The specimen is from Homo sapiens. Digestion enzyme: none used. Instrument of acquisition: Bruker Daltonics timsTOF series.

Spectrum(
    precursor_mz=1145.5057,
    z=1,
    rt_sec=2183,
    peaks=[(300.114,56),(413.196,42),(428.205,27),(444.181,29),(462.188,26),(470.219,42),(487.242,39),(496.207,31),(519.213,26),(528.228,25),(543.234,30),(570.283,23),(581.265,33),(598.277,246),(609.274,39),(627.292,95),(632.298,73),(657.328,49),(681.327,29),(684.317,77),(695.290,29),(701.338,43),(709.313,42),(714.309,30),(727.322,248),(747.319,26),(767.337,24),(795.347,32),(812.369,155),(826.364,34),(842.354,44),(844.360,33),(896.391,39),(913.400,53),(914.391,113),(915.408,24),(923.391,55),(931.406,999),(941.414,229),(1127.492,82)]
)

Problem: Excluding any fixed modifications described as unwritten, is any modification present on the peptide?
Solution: No, none.

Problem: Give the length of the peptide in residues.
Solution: It contains 10 residues.

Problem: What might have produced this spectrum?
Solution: DVPSDLGQEW
Confidence: 99%

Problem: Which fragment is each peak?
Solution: y3 = 462.19, y4 = 519.21, y5 = 632.30, y6 = 747.32, y8 = 931.41, b6 = 627.29, b7 = 684.32, b8 = 812.37, b9 = 941.41, y3-H2O = 444.18, y8-H2O = 913.40, y8-NH3 = 914.39, b5-H2O = 496.21, b6-H2O = 609.27, b8-NH3 = 795.35, b9-H2O = 923.39, precursor-H2O = 1127.49, int(PSD) = 300.11, int(PSDL) = 413.20, int(LGQE) = 428.21, int(PSDLG) = 470.22, int(PSDLGQ) = 598.28, y8-NH3+i = 915.41

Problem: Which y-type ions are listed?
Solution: y3, y4, y5, y6 and y8.

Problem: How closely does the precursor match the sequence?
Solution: The computed m/z is 1145.5109; the error is therefore -4.6 ppm.

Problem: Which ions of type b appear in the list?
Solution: b6, b7, b8 and b9.

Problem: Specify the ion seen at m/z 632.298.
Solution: m/z 632.298 is y5: the last 5 residues (LGQEW), charge 1+.